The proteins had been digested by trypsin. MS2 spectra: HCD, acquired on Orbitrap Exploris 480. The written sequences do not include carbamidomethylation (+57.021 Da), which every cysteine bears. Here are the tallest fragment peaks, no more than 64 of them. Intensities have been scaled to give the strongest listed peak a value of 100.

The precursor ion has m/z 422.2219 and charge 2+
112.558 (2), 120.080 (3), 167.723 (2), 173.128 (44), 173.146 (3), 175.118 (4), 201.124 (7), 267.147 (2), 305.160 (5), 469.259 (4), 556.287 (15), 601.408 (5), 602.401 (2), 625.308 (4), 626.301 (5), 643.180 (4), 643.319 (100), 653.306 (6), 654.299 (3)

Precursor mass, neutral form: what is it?
842.429 Da. Working: subtract the proton mass 1.00728 from the m/z, then multiply by 2.

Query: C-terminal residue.
The residue is arginine (R).

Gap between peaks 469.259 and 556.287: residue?
gap=87.028; residue=serine (S); residue mass=87.032

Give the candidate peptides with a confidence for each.
SLSSFFR
Probability: 98%
Close rivals: nothing close

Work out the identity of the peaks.
175.118: y_1+
469.259: y_3+
556.287: y_4+
643.319: y_5+
201.124: b_2+
305.160: y_2-NH3+
625.308: y_5-H2O+
626.301: y_5-NH3+
173.128: a_2+
120.080: immonium F

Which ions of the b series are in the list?
b2.